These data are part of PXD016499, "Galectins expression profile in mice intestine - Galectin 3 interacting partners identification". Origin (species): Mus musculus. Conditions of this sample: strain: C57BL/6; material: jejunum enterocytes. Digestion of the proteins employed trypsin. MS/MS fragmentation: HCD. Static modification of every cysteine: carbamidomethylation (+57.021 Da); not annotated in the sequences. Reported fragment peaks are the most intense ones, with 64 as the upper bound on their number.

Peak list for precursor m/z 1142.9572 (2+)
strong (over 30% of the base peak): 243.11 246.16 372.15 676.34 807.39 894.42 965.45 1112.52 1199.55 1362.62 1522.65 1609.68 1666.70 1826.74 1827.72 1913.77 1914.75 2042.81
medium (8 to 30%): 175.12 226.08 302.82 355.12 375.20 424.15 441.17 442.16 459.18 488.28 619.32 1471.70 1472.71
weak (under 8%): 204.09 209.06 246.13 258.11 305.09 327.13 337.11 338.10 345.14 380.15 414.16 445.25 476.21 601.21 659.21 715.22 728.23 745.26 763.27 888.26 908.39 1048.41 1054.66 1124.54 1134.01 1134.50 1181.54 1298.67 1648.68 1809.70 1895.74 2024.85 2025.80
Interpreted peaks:
- 175.12: y1
- 246.16: y2
- 375.20: y3
- 488.28: y4
- 619.32: y5
- 676.34: y6
- 807.39: y7
- 894.42: y8
- 965.45: y9
- 1112.52: y10
- 1199.55: y11
- 1362.62: y12
- 1522.65: y13
- 1609.68: y14
- 1666.70: y15
- 1826.74: y16
- 1913.77: y17
- 2042.81: y18
- 243.11: b2
- 372.15: b3
- 459.18: b4
- 763.27: b7
- 1181.54: y11-H2O
- 1648.68: y15-H2O
- 1809.70: y16-NH3
- 1895.74: y17-H2O
- 226.08: b2-NH3
- 355.12: b3-NH3
- 441.17: b4-H2O
- 442.16: b4-NH3
- 601.21: b5-H2O
- 659.21: b6-NH3
- 745.26: b7-H2O
- 258.11: int QE
- 305.09: int SCG
- 327.13: int QES-H2O
- 345.14: int QES
Candidate sequences:
1) NQESCGSCYSFASMGMLEAR (very high, 99%)
Modifications: only the fixed ones; Chemical formula: C91H141N27O34S4; Monoisotopic mass: 2283.9017 Da; Precursor mass error: -0.8 ppm; Explained intensity: 84%; Backbone bonds with an ion: 18 of 19; Protein match: Dipeptidyl peptidase 1 (Ctsc, P97821); Location: 250-269; Organism: Mus musculus; Neutral mass: 2283.900 Da; Order not fixed by the main ion series: N1-Q2